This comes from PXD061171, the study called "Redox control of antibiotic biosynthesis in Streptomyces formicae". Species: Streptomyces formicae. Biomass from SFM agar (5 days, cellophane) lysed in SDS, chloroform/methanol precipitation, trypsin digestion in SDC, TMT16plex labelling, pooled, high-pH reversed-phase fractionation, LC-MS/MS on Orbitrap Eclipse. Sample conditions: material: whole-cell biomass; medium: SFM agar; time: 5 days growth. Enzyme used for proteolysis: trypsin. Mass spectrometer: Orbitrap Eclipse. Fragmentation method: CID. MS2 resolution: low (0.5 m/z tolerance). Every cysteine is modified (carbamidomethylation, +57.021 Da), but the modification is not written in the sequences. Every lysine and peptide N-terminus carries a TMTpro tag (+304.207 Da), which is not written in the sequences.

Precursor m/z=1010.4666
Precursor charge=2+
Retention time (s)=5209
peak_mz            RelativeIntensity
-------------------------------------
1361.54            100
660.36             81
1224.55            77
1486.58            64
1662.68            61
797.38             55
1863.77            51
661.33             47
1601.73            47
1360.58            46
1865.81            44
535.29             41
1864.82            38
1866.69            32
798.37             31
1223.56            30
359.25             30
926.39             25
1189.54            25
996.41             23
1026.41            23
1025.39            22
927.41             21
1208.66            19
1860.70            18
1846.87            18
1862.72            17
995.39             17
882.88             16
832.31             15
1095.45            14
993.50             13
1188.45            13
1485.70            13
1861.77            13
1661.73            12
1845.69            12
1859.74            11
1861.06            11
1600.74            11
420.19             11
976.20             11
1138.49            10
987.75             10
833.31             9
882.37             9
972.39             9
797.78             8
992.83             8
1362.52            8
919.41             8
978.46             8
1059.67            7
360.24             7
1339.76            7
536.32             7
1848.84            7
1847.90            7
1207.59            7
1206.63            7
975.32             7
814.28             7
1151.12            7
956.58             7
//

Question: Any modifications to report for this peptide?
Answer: No, none.

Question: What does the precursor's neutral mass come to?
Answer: That works out to 2018.919 Da: (m/z − 1.00728) × 2.

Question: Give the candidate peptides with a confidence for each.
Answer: DDFDEVYGDWDALR 99%

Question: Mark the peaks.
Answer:
  359.25 y3
  660.36 y5
  832.31 y7
  995.39 y8
  1223.56 y10
  1485.70 y12
  1600.74 y13
  420.19 b1
  535.29 b2
  797.38 b4
  926.39 b5
  1025.39 b6
  1188.45 b7
  1360.58 b9
  1661.73 b11
  1845.69 b13
  814.28 y7-H2O
  978.46 y8-NH3
  1206.63 y10-NH3
  360.24 y3 M+1
  536.32 b2 M+1
  833.31 y7 M+1

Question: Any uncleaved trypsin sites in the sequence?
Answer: No site was missed.

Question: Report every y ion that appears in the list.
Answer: y3, y5, y7, y8, y10, y12 and y13.

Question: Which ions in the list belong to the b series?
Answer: b1, b2, b4, b5, b6, b7, b9, b11 and b13.

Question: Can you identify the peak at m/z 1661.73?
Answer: Peak m/z 1661.73 -> b11: the first 11 residues (DDFDEVYGDWD), charge 1+.